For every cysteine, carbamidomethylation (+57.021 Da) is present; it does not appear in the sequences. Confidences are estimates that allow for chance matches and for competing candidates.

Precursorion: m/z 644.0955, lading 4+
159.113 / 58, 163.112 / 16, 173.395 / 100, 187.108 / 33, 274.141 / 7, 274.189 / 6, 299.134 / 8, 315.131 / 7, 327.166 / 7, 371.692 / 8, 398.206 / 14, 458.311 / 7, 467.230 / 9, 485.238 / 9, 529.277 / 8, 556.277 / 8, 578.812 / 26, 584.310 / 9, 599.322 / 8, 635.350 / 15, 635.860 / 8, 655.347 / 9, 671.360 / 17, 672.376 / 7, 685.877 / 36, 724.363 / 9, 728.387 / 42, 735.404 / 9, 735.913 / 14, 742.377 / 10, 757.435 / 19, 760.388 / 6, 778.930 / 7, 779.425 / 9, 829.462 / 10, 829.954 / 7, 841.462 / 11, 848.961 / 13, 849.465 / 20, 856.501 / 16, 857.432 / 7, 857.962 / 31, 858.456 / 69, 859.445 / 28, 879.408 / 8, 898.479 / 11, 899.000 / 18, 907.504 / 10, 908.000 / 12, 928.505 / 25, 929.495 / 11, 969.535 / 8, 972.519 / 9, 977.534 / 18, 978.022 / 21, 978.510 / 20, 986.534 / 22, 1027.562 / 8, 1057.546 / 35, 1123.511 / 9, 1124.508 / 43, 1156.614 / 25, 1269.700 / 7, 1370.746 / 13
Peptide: SVSAGTVSAVGTSVTLVESLGPHYVR
ID confidence: 99%
Modified residues: none; Monoisotopic mass: 2572.3497 Da; Mass error: +1.2 ppm; Backbone bonds with an ion: 15 of 25; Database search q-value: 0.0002; From protein: non-specific serine/threonine protein kinase (spk1, A0A0D8FWM5); Location: 554-579; Protein's organism: Ferrimicrobium acidiphilum; Stretches of unproven order: S1-V2, A4-V7, S8-A9, G11-T12, S19-L20, P22-Y24, V25-R26
Fragment annotation: a2 (159.113); b2 (187.108); b3 (274.141); y2 (274.189); b4-18 (327.166); b6-18 (485.238); y9^2+ (529.277); y10^2+ (578.812); b7-18 (584.310); y11^2+ (635.350); y5 (671.360); y12^2+ (685.877); y6 (728.387); y13^2+ (735.404); b9-18 (742.377); b9 (760.388); y14^2+ (778.930); y14^2+ iso1 (779.425); y16-18^2+ (848.961); y16-18^2+ iso1 (849.465); y16^2+ (857.962); precursor^3+ (858.456); y17^2+ (907.504); y17^2+ iso1 (908.000); y8 (928.505); y19-18^2+ (977.534); y19-17^2+ (978.022); y19^2+ (986.534); y20-17^2+ (1027.562); y9 (1057.546); y10 (1156.614); y11 (1269.700); y12 (1370.746)

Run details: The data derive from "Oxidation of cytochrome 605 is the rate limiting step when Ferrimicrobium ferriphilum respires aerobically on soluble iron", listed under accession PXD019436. Species sampled: Ferrimicrobium acidiphilum DSM 19497. Conditions of this sample: run type: fraction series; strain: DSM 19497; material: cells; fraction: basic reverse phase fraction 02. Digestion of the proteins employed trypsin. Tandem mass spectra were obtained on Orbitrap Fusion by means of HCD fragmentation.